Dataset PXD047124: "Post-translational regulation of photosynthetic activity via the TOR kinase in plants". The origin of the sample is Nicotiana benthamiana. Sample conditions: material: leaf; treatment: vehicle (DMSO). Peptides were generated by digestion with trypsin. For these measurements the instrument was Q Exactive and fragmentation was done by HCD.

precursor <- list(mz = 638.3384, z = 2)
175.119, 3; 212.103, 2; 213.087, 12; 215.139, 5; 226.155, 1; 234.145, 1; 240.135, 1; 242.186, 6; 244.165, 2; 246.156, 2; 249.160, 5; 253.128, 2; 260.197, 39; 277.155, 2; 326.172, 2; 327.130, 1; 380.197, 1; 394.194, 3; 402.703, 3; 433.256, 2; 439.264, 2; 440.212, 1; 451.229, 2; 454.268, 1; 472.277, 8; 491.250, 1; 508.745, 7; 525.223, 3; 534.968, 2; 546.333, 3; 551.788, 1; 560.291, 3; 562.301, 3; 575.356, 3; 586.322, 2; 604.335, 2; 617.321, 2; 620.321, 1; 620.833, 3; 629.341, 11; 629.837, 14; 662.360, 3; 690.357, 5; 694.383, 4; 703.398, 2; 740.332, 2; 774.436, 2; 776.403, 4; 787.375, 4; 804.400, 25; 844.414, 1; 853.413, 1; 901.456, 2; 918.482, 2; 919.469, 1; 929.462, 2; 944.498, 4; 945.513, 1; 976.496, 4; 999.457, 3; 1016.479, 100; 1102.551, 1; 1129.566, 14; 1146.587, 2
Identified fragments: 260.197 = y(2), 472.277 = y(4), 586.322 = y(5), 277.155 = b(2), 433.256 = b(3), 562.301 = b(4), 690.357 = b(5), 804.400 = b(6), 402.703 = b(6)^2+, 901.456 = b(7), 451.229 = b(7)^2+, 1016.479 = b(8), 508.745 = b(8)^2+, 1129.566 = b(9), 242.186 = y(2)-H2O, 454.268 = y(4)-H2O, 787.375 = b(6)-NH3, 394.194 = b(6)-NH3^2+, 999.457 = b(8)-NH3, 249.160 = a(2), 662.360 = a(5), 776.403 = a(6), 212.103 = int NP, 213.087 = int PD, 326.172 = int PDI, 327.130 = int NPD, 440.212 = int NPDI
Best candidate: YLREQNPDIK
Certainty: high
Modifications: none | Precursor mass error: +0.3 ppm | Intensity explained: 71% | Bonds covered: 8 of 9 | Measured neutral mass: 1274.662 Da | Order not fixed by the main ion series: Y1-L2